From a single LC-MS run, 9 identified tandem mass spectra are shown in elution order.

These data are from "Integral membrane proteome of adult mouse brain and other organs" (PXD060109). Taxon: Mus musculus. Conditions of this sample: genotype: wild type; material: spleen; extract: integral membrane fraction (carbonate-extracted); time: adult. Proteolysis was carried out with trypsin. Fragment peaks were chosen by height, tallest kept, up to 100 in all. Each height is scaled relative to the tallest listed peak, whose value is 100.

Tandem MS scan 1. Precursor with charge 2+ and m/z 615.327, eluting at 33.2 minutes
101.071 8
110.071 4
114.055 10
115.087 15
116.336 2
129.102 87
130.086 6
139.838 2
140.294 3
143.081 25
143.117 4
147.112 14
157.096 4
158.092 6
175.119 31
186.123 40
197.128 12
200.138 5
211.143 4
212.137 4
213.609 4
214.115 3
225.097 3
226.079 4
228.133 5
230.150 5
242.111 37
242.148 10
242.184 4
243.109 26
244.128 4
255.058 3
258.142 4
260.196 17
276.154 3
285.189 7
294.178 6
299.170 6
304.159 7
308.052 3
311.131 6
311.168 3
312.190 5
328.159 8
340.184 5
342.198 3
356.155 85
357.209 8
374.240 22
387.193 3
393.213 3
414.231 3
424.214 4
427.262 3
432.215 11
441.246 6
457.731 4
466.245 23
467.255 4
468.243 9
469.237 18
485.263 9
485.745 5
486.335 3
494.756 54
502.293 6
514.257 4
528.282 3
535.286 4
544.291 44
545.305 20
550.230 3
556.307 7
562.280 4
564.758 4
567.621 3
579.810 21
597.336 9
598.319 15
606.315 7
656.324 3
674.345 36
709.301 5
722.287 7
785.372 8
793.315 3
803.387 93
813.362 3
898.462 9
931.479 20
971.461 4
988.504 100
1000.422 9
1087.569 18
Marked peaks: 101.07 = Q immonium; 115.09 = a2; 129.10 = int. VG-CO; 143.08 = b2; 157.10 = int. VG; 158.09 = y1-NH3; 175.12 = y1; 186.12 = int. GK; 228.13 = int. AVG; 230.15 = int. KE-CO; 242.15 = b3; 258.14 = int. KE; 285.19 = int. VGK; 299.17 = b4; 304.16 = y2; 414.23 = int. VGKE; 427.26 = b5; 432.22 = y3; 457.73 = y7-NH3++; 466.25 = y7++; 485.75 = y8-H2O++; 494.76 = y8++; 535.29 = y9-H2O++; 544.29 = y9++; 545.31 = y4; 556.31 = b6; 579.81 = y10++; 606.32 = precursor-H2O++; 656.32 = y5-H2O; 674.35 = y5; 785.37 = y6-H2O; 803.39 = y6; 931.48 = y7; 971.46 = y8-NH3; 988.50 = y8; 1087.57 = y9
Possible identities:
  AAVGKEEIQER (prob. 99%)
Backbone bonds with an ion: 10 of 10

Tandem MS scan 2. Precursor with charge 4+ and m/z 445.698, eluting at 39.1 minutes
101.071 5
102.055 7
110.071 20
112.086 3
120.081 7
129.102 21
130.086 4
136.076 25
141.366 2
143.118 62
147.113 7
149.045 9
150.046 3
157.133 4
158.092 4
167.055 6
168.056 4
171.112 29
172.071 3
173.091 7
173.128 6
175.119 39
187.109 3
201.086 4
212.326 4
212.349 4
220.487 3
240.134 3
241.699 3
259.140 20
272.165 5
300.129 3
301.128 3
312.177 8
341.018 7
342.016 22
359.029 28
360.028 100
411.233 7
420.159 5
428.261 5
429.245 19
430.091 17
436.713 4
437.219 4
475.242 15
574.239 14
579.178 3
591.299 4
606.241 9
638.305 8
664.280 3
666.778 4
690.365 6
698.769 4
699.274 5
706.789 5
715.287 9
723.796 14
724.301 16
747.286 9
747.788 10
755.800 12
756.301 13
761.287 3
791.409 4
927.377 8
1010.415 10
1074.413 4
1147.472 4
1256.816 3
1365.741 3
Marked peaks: 101.07 = Q immonium; 102.06 = E immonium; 110.07 = H immonium; 112.09 = R-NH3 immonium; 136.08 = Y immonium; 143.12 = a2; 158.09 = y1-NH3; 171.11 = b2; 175.12 = y1; 300.13 = int. NGQ; 312.18 = y2; 475.24 = y3; 574.24 = y8-CH4SO++; 606.24 = y8++; 638.31 = y4; 747.29 = y11-NH3++; 747.79 = y11-NH3++ isotope; 755.80 = y11++; 756.30 = y11++ isotope; 927.38 = y6; 1010.42 = y7-CH4SO; 1074.41 = y7; 1147.47 = y8-CH4SO
Possible identities:
  VAVNGQHM(+15.99)C(+57.02)EYYHR (prob. 99%)
Backbone bonds with an ion: 9 of 13

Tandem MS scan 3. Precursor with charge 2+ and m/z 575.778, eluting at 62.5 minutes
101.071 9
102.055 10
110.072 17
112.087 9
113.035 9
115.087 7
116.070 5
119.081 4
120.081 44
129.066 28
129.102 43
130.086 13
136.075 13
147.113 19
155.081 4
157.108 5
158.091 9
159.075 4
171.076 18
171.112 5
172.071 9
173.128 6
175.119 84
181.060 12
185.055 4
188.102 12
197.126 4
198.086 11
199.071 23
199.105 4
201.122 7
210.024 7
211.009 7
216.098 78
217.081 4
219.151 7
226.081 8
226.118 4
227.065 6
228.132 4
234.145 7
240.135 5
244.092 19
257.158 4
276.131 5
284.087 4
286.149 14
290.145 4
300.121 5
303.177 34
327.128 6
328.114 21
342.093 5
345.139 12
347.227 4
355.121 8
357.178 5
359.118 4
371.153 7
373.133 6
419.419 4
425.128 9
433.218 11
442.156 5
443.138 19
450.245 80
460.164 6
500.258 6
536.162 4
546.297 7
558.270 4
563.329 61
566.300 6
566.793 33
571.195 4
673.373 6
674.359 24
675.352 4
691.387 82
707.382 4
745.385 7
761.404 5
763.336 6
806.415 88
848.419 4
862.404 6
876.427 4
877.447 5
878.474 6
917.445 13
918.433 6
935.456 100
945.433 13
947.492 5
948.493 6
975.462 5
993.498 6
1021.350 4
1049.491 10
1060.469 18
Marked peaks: 101.07 = Q immonium; 102.06 = E immonium; 112.09 = R-NH3 immonium; 120.08 = F immonium; 157.11 = y1-H2O; 158.09 = y1-NH3; 175.12 = y1; 188.10 = a2; 198.09 = b2-H2O; 199.07 = b2-NH3; 216.10 = b2; 226.08 = int. NE-H2O; 244.09 = int. NE; 286.15 = y2-NH3; 303.18 = y2; 327.13 = b3-H2O; 328.11 = b3-NH3; 345.14 = b3; 355.12 = int. EDQ-H2O; 357.18 = int. DQL; 359.12 = int. NED; 373.13 = int. EDQ; 433.22 = y3-NH3; 442.16 = b4-H2O; 443.14 = b4-NH3; 450.25 = y3; 460.16 = b4; 546.30 = y4-NH3; 563.33 = y4; 571.20 = b5-NH3; 674.36 = y5-NH3; 691.39 = y5; 806.42 = y6; 917.45 = y7-H2O; 918.43 = y7-NH3; 935.46 = y7; 1049.49 = y8
Possible identities:
  TNEDQLFQR (prob. 99%)
Backbone bonds with an ion: 8 of 8

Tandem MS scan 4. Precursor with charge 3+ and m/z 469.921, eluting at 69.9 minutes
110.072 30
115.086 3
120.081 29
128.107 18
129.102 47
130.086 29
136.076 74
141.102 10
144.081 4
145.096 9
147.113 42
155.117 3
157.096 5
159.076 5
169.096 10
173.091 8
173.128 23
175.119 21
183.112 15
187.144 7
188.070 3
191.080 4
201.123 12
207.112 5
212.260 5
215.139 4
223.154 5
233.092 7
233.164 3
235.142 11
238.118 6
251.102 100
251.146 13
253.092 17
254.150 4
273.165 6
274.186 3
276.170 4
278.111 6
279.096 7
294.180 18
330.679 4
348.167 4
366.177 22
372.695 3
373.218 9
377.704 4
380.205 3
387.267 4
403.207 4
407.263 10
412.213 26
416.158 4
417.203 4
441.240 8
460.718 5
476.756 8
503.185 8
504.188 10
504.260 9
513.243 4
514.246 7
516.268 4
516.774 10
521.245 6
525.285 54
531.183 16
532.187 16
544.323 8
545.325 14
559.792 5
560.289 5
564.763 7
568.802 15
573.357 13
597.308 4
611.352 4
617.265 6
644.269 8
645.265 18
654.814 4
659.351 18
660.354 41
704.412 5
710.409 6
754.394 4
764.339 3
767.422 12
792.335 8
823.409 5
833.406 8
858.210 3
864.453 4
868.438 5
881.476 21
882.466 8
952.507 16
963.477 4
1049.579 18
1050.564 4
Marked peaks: 110.07 = H immonium; 173.13 = a2; 175.12 = y1; 183.11 = b2-H2O; 201.12 = b2; 254.15 = b3-H2O; 274.19 = y2; 387.27 = y3; 441.24 = y7++; 476.76 = y8++; 516.77 = y9-NH3++; 525.29 = y9++; 559.79 = y10-H2O++; 560.29 = y10-NH3++; 568.80 = y10++; 573.36 = y4; 710.41 = y5; 767.42 = y6; 864.45 = y7-NH3; 881.48 = y7; 952.51 = y8; 1049.58 = y9
Possible identities:
  VTASPANGHWLVR (prob. 99%)
Backbone bonds with an ion: 11 of 12
Looks chimeric with: DYDHLFK, 2+, precursor 469.22. Ions: 147.11 = y1; 279.10 = b2; 294.18 = y2; 407.26 = y3; 531.18 = b4; 544.32 = y4; 644.27 = b5; 659.35 = y5

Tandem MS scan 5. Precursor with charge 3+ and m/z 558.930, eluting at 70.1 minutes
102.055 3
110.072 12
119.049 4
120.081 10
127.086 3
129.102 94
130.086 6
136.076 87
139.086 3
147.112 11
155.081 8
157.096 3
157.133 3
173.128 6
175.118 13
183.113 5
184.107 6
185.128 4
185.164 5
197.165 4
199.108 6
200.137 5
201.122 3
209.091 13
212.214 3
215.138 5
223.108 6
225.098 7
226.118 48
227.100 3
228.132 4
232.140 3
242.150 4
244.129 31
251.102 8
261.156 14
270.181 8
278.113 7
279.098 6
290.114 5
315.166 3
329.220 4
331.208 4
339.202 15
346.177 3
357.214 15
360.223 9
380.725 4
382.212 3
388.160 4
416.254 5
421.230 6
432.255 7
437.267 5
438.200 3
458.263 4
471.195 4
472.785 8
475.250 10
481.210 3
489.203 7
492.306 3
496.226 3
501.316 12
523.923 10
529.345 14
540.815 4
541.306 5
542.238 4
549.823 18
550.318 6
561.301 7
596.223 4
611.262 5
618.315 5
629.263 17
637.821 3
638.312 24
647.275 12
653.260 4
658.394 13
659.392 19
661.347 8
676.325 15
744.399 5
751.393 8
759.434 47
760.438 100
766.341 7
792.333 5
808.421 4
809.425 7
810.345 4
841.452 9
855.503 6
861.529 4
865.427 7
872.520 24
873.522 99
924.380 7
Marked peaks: 110.07 = H immonium; 129.10 = y1-H2O; 130.09 = y1-NH3; 136.08 = Y immonium; 147.11 = y1; 225.10 = b2; 244.13 = y2-NH3; 261.16 = y2; 360.22 = y3; 388.16 = b3; 471.20 = b4-H2O; 475.25 = y4; 489.20 = b4; 542.24 = b5-H2O; 629.26 = b6-H2O; 638.31 = y5; 647.28 = b6; 751.39 = y6; 792.33 = b7-H2O; 810.35 = b7; 865.43 = y7; 924.38 = b8
Possible identities:
  HSYTASYNIYDVNK (prob. 99%)
Backbone bonds with an ion: 11 of 13

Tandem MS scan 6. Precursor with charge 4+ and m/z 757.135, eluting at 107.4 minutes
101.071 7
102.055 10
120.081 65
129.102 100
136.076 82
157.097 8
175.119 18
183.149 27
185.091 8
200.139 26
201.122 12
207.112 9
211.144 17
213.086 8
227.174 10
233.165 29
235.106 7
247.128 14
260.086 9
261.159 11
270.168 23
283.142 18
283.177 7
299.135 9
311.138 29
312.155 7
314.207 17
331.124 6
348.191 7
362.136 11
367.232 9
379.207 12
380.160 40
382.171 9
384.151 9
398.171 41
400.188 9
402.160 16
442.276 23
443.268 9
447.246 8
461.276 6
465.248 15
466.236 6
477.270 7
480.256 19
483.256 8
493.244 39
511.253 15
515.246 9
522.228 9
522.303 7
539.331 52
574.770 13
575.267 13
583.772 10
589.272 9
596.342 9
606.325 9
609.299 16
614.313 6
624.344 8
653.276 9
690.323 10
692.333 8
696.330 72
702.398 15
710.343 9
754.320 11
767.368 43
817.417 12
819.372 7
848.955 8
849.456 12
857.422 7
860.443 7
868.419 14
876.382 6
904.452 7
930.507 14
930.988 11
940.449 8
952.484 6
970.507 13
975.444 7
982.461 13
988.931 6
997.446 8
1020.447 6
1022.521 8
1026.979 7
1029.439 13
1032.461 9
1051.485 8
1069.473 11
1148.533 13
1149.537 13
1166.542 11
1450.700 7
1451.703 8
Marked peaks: 102.06 = E immonium; 120.08 = F immonium; 136.08 = Y immonium; 175.12 = y1; 200.14 = b2; 299.14 = int. PSN; 312.16 = int. PDV; 348.19 = int. IYA; 379.21 = y3; 398.17 = int. YAY; 480.26 = y4; 511.25 = int. IYAY; 574.77 = y11-H2O++; 575.27 = y11-NH3++; 583.77 = y11++; 609.30 = y5; 696.33 = y6; 767.37 = y7; 848.96 = b15++; 849.46 = b15++ isotope; 868.42 = y8; 930.51 = b16++; 970.51 = b17-NH3++; 982.46 = y9; 1022.52 = b18++; 1051.49 = y10-H2O; 1069.47 = y10; 1148.53 = y11-H2O; 1149.54 = y11-NH3; 1166.54 = y11
Possible identities:
  AKPLPDVLEEEKIYAYPSNTASETGFR (prob. 90%)
Backbone bonds with an ion: 12 of 26
Looks chimeric with: SGDAAIVDM(+15.99)VPGKPM(+15.99)C(+57.02)VESFSDYPPLGR, 4+, precursor 757.60. Ions: 260.09 = b3; 331.12 = b4; 402.16 = b5; 442.28 = y4; 515.25 = b6; 539.33 = y5; 614.31 = b7; 817.42 = y7; 876.38 = b9; 904.45 = y8; 975.44 = b10

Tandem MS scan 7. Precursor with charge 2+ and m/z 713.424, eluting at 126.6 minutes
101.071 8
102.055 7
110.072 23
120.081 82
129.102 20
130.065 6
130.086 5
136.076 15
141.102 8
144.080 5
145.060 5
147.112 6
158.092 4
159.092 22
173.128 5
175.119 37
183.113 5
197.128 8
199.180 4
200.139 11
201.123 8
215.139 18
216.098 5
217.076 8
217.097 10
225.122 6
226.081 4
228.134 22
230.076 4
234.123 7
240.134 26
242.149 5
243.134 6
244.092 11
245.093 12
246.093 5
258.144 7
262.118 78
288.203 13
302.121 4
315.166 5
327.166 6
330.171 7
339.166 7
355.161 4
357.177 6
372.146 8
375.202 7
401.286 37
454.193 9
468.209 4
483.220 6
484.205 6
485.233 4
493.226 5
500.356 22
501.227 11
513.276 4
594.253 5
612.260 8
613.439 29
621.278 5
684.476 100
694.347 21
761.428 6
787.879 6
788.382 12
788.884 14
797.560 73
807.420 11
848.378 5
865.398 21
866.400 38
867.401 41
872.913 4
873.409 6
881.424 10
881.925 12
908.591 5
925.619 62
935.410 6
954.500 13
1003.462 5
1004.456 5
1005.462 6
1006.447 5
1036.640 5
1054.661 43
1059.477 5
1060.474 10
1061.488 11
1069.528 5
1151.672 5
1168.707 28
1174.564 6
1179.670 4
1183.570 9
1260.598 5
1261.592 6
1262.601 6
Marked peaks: 101.07 = Q immonium; 102.06 = E immonium; 145.06 = b2; 158.09 = y1-NH3; 175.12 = y1; 240.13 = b3-H2O; 258.14 = b3; 288.20 = y2; 315.17 = int. SLN; 339.17 = int. LNE-H2O; 355.16 = b4-NH3; 357.18 = int. LNE; 401.29 = y3; 483.22 = b5-H2O; 484.21 = b5-NH3; 485.23 = int. LNEQ; 500.36 = y4; 501.23 = b5; 612.26 = b6-NH3; 613.44 = y5; 684.48 = y6; 797.56 = y7; 908.59 = y8-NH3; 925.62 = y8; 1054.66 = y9; 1151.67 = y10-NH3; 1168.71 = y10
Possible identities:
  GSLNEQIALVLIR (prob. 99%)
Backbone bonds with an ion: 11 of 12
Looks chimeric with: FNIWGGSLSLGHPFGATGC(+57.02)R, 3+, precursor 712.01. Ions: 262.12 = b2; 375.20 = b3; 621.28 = y6; 865.40 = y8; 1059.48 = y10

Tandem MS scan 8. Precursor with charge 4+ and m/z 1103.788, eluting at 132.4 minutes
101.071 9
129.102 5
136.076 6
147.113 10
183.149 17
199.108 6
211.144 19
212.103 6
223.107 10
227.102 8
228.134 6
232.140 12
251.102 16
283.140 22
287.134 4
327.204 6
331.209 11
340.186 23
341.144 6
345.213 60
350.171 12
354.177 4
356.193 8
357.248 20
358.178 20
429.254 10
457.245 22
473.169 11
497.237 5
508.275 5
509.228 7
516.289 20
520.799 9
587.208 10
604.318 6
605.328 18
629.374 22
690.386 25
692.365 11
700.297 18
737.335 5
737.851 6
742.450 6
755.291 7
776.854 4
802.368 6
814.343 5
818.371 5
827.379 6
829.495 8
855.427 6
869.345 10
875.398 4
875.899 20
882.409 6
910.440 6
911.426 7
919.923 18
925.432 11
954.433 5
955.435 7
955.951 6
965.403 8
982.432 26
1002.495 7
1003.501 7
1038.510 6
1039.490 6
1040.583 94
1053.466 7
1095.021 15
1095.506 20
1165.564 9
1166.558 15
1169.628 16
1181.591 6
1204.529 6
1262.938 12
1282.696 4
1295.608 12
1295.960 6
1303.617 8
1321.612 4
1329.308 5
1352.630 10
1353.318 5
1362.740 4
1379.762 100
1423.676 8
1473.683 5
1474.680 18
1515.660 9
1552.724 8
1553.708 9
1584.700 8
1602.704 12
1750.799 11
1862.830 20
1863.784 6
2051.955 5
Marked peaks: 101.07 = Q immonium; 136.08 = Y immonium; 183.15 = int. LP-CO; 199.11 = int. PE-CO; 211.14 = int. LP; 212.10 = int. NP; 223.11 = a2; 227.10 = int. PE; 228.13 = int. NL; 232.14 = y2; 251.10 = b2; 283.14 = int. PAN; 287.13 = int. TQG; 331.21 = y3; 340.19 = int. PLE; 341.14 = int. NPE; 350.17 = b3; 354.18 = int. APAN; 473.17 = int. PEMD; 497.24 = b4; 516.29 = y5; 520.80 = y10++; 629.37 = y6; 690.39 = y13++; 700.30 = int. PEMDNL; 742.45 = y7; 776.85 = b12++; 818.37 = b13-H2O++; 827.38 = b13++; 829.50 = y8; 882.41 = b14-H2O++; 910.44 = b7; 911.43 = b15-NH3++; 919.92 = b15++; 955.44 = b16++; 982.43 = b17-NH3++; 1038.51 = b8; 1040.58 = y10; 1166.56 = b9; 1169.63 = y11; 1282.70 = y12; 1295.61 = b10; 1362.74 = y13-NH3; 1379.76 = y13; 1423.68 = b11; 1552.72 = b12; 2051.96 = b18
Possible identities:
  SYVFYLHQQEQETQGAAAPANPEMDNLPLEPNSILGQVGR (prob. 99%)
Backbone bonds with an ion: 23 of 39

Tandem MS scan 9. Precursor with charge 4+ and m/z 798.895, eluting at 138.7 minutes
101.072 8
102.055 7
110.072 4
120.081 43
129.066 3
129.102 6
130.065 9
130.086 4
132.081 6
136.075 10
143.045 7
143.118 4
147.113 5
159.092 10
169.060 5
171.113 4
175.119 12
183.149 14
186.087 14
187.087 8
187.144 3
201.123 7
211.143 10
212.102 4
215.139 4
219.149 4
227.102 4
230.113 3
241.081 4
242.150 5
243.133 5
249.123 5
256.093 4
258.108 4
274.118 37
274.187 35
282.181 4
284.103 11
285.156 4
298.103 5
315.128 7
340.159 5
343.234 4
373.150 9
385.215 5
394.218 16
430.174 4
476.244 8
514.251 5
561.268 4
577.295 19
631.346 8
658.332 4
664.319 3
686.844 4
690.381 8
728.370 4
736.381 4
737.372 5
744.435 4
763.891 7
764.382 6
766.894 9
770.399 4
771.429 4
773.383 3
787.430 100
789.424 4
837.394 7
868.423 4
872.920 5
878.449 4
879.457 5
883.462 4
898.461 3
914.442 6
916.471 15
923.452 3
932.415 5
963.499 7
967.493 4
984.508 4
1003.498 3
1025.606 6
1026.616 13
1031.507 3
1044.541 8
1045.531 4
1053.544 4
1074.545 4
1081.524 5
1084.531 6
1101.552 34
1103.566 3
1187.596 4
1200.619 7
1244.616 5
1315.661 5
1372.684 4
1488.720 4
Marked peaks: 101.07 = Q immonium; 102.06 = E immonium; 120.08 = F immonium; 129.07 = int. AG; 159.09 = W immonium; 175.12 = y1; 183.15 = int. PL-CO; 186.09 = int. QG; 187.14 = int. LT-CO; 211.14 = int. PL; 215.14 = int. LT; 227.10 = int. EP; 230.11 = y4-NH3++; 249.12 = int. TF; 258.11 = int. QE; 274.12 = a2; 274.19 = y2; 284.10 = b2-H2O; 285.16 = int. VGQ; 315.13 = int. GQE; 373.15 = b3; 385.22 = y7-H2O++; 394.22 = y7++; 430.17 = b4; 476.24 = y4; 514.25 = y9-NH3++; 577.30 = y5; 690.38 = y6; 770.40 = y7-NH3; 787.43 = y7; 837.39 = b15++; 872.92 = b16++; 898.46 = y8-H2O; 914.44 = b17-H2O++; 916.47 = y8; 923.45 = b17++; 1031.51 = y19++; 1044.54 = y9; 1084.53 = y10-NH3; 1101.55 = y10; 1200.62 = y11; 1488.72 = b13
Possible identities:
  DWAGGFLDLREDLQGATFVGQEPLTSDVR (prob. 99%)
Backbone bonds with an ion: 17 of 28
Looks chimeric with: GIAYVEFVDVSSVPLAIGLTGQR, 3+, precursor 797.77. Ions: 171.11 = b2; 242.15 = b3; 744.44 = y7; 879.46 = b8; 1025.61 = y10